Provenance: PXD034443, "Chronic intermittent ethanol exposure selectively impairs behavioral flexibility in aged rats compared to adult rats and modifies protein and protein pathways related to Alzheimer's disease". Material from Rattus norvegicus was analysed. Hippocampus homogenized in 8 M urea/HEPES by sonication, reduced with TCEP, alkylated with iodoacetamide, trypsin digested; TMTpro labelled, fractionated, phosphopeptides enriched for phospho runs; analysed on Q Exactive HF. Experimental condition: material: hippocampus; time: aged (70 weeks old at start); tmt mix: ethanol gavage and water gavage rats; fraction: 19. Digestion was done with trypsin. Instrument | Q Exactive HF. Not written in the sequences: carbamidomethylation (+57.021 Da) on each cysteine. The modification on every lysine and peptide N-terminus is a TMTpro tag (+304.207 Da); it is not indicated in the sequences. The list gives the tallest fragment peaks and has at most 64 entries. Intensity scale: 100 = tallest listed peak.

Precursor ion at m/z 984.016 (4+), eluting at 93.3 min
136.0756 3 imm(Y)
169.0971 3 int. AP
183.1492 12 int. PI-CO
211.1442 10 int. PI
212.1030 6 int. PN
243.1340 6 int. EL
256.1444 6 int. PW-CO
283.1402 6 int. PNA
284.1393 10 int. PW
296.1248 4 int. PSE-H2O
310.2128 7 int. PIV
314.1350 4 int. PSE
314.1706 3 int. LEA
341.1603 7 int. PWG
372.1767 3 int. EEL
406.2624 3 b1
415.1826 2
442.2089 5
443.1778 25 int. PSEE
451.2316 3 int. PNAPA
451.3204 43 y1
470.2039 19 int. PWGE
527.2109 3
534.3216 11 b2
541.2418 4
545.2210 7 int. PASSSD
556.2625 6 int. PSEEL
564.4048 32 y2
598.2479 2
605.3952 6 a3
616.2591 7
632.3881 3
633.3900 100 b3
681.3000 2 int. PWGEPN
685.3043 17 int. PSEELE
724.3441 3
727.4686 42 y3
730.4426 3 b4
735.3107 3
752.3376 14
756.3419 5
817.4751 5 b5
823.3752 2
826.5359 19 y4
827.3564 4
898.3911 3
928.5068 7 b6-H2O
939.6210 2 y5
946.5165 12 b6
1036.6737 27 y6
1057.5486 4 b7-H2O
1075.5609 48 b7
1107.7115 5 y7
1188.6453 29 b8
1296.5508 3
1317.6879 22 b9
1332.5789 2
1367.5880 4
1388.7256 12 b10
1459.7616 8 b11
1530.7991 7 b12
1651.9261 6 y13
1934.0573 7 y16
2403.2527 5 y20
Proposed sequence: TQVPSEELEAAAPWGEPNAPASSSDAPIVYLK, probability 99%
Modifications: only the fixed ones
Monoisotopic mass: 3932.0341 Da
Share of listed intensity explained: 90%
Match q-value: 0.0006
From protein: Diacylglycerol kinase gamma (Dgkg, P49620)
Position in protein: 128-159
Species: Rattus norvegicus
Neutral mass: 3932.035 Da